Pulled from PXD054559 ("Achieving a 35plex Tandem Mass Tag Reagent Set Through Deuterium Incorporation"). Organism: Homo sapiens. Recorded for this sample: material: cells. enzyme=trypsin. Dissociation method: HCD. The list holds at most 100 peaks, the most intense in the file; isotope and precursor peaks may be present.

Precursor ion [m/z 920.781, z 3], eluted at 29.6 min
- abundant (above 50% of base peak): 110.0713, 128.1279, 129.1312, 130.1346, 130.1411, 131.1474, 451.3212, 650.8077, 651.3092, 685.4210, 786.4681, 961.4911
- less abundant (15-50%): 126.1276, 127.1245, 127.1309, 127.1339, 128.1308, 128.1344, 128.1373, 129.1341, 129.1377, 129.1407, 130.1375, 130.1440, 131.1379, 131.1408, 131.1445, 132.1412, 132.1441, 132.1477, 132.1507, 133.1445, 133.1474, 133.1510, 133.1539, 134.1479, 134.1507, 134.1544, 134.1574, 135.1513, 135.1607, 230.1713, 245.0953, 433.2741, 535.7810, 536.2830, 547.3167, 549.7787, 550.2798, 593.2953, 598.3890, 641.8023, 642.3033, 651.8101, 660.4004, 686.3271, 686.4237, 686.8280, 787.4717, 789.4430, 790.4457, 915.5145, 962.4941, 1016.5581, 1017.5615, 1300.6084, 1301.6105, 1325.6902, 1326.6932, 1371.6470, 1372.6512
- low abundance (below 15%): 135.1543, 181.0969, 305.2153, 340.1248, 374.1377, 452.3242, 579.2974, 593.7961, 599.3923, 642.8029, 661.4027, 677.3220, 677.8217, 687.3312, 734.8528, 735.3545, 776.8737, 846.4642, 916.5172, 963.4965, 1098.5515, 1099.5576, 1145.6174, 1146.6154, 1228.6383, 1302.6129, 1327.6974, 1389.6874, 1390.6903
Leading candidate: (tmtpro)-QNLEGDHSDAPM(ox)ETETSFK(tmtpro) [99%]
Modified residues: a TMTpro tag on the N-terminus, oxidation on M12 and a TMTpro tag on K19
Calculated mass: 2759.3205 Da
Matched intensity: 96%
Cleavages seen: 17 of 18
From protein: Heat shock 70 kDa protein 4L (HSPA4L, O95757)
Protein positions: 501-519
Precursor neutral mass: 2759.321 Da
What each peak is: b9^2+ 650.8077 | b9^2+ isotope 651.3092 | b6 961.4911 | immonium H 110.0713 | y3 685.4210 | y1 451.3212 | y4 786.4681 | reporter ion 130.1411 | reporter ion 130.1346 | reporter ion 131.1474 | reporter ion 128.1279 | reporter ion 129.1312 | reporter ion 130.1440 | reporter ion 131.1408 | reporter ion 129.1407 | reporter ion 127.1309 | reporter ion 128.1344 | reporter ion 127.1245 | reporter ion 128.1308 | reporter ion 128.1373 | b6 isotope 962.4941 | reporter ion 129.1341 | reporter ion 129.1377 | b10^2+ 686.3271 | reporter ion 130.1375 | b10^2+ isotope 686.8280 | y2 598.3890 | b4 789.4430 | b9 1300.6084 | reporter ion 126.1276 | b9 isotope 1301.6105 | reporter ion 135.1513 | reporter ion 127.1339 | b9-18^2+ isotope 642.3033 | y9-64 isotope 1326.6932 | y5 915.5145 | b9-18^2+ 641.8023 | y6 1016.5581 | y9-64 1325.6902 | reporter ion 134.1479 | b9^2+ 2nd isotope 651.8101 | b2 547.3167 | y4 isotope 787.4717 | reporter ion 133.1445 | reporter ion 132.1477 | PM(ox) internal 245.0953 | b1 433.2741 | b3 660.4004 | b7^2+ 549.7787 | reporter ion 132.1412 | reporter ion 134.1544 | y9-17 1372.6512 | y3 isotope 686.4237 | reporter ion 132.1441 | b10 1371.6470 | reporter ion 131.1445 | reporter ion 132.1507 | reporter ion 131.1379 | y6 isotope 1017.5615 | b7^2+ isotope 550.2798 | reporter ion 133.1510 | b4 isotope 790.4457 | reporter ion 133.1539 | b8^2+ 593.2953 | reporter ion 134.1507 | reporter ion 133.1474 | reporter ion 135.1607 | reporter ion 134.1574 | y5 isotope 916.5172 | PM(ox)E internal 374.1377 | reporter ion 135.1543 | b7 1098.5515 | y2 isotope 599.3923 | b8^2+ isotope 593.7961 | y1 isotope 452.3242 | whole tag 305.2153 | b10^2+ 2nd isotope 687.3312 | b5 846.4642 | b9 2nd isotope 1302.6129 | b11^2+ isotope 735.3545 | b10-18^2+ 677.3220 | b10-18^2+ isotope 677.8217 | b9-18^2+ 2nd isotope 642.8029 | b7 isotope 1099.5576 | y9-64 2nd isotope 1327.6974 | DHS internal 340.1248 | y8-64 1228.6383 | b6 2nd isotope 963.4965 | b3 isotope 661.4027 | b11^2+ 734.8528 | y9 1389.6874 | y9 isotope 1390.6903